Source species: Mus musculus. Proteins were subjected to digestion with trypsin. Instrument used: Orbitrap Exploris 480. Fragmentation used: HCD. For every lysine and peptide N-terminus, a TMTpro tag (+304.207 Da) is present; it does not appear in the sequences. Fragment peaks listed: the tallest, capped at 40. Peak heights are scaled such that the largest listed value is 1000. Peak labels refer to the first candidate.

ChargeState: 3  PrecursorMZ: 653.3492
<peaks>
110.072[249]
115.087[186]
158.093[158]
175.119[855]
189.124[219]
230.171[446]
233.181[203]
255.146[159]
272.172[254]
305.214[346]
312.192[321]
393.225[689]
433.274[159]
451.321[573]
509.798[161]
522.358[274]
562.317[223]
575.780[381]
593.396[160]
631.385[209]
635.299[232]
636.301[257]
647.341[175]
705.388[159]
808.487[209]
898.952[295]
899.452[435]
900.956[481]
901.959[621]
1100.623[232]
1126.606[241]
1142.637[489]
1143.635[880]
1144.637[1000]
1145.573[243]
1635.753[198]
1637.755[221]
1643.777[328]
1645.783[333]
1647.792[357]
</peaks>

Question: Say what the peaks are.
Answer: 451.321 (y1) | 522.358 (y2) | 593.396 (y3) | 808.487 (y6) | 433.274 (b1) | 562.317 (b2) | 575.780 (b7++) | 647.341 (precursor-H2O+++) | 305.214 (whole tag)

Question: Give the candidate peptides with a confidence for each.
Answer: QEMGREDSGAAAK
Certainty: 99%